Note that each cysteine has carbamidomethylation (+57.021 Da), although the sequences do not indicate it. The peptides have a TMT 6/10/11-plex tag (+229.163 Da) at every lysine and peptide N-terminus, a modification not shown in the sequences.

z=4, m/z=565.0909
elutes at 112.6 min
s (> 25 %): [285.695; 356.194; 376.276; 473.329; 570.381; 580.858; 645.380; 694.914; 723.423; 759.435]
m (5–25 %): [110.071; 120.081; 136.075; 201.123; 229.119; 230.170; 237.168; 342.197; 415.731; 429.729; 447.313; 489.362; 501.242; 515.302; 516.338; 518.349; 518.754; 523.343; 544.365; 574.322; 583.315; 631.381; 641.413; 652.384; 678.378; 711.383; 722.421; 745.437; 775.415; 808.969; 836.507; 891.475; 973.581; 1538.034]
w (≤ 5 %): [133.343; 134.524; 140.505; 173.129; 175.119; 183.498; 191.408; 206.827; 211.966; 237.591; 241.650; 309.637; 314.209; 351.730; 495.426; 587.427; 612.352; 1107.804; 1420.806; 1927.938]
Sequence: KPFSIEEVEVAPPK
Confidence: 99%
Modified residues: only the fixed ones; Calculated mass: 2256.3338 Da; Mass error: +0.3 ppm; Share of listed intensity explained: 57%; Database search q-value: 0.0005; Protein: alcohol dehydrogenase (ADH1C, A0ABI7ZWV5); Protein positions: 20-33; Neutral mass: 2256.334 Da; Residues whose order the peaks leave open: P2-I5
Peak labels: 120.081: F immonium | 173.129: internal-SI-CO | 201.123: internal-SI | 229.119: internal-EV | 230.170: cleaved tag | 237.168: y2²⁺ | 285.695: y3²⁺ | 376.276: y1 | 473.329: y2 | 516.338: b5²⁺ | 570.381: y3 | 580.858: b6²⁺ | 587.427: b1 | 641.413: y4 | 645.380: b7²⁺ | 694.914: b8²⁺ | 759.435: b9²⁺ | 808.969: b10²⁺

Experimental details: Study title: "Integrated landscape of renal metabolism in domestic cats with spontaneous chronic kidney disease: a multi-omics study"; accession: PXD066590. Sample species: Felis catus. Proteolytic enzyme: trypsin. Instrument for these spectra: Orbitrap Fusion Lumos.